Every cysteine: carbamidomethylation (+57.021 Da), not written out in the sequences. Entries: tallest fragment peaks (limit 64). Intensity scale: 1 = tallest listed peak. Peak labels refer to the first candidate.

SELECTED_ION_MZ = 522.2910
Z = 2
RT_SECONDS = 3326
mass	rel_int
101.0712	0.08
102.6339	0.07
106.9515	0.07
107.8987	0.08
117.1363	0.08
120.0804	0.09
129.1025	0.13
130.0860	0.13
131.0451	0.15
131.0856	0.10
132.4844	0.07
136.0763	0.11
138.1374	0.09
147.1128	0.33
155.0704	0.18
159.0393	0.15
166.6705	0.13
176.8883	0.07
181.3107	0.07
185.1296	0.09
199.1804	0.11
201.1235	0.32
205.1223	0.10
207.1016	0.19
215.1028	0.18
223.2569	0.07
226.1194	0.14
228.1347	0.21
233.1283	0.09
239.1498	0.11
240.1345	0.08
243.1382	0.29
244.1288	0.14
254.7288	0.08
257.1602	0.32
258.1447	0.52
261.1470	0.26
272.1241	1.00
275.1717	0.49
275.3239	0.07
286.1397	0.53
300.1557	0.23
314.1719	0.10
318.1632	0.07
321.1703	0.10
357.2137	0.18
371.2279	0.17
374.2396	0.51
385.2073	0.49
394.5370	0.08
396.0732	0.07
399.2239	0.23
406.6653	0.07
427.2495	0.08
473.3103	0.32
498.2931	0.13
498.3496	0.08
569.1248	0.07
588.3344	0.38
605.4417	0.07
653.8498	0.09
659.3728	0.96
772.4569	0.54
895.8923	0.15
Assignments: 101.0712 [Q immonium], 129.1025 [y1-H2O], 130.0860 [y1-NH3], 131.0451 [a1], 147.1128 [y1], 159.0393 [b1], 185.1296 [internal-LA], 215.1028 [internal-DV], 228.1347 [internal-VQ], 244.1288 [a2], 257.1602 [y2-H2O], 258.1447 [y2-NH3], 272.1241 [b2], 275.1717 [y2], 286.1397 [internal-ADV], 300.1557 [internal-LAD], 314.1719 [internal-DVV], 357.2137 [a3], 374.2396 [y3], 385.2073 [b3], 399.2239 [internal-LADV], 473.3103 [y4], 588.3344 [y5], 659.3728 [y6], 772.4569 [y7]
Best hit: [Carbamyl]-DILADVVQK (99%)
Modifications: carbamylation on the N-terminus
Formula: C45H78N12O16
Matched intensity: 66%
From protein: Aldehyde oxidase (AOX1, Q06278)
Protein positions: 317-325
Species: Homo sapiens
Neutral mass: 1042.567 Da

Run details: The origin of the sample is Homo sapiens. The digest was prepared with trypsin. The fragments were produced by HCD.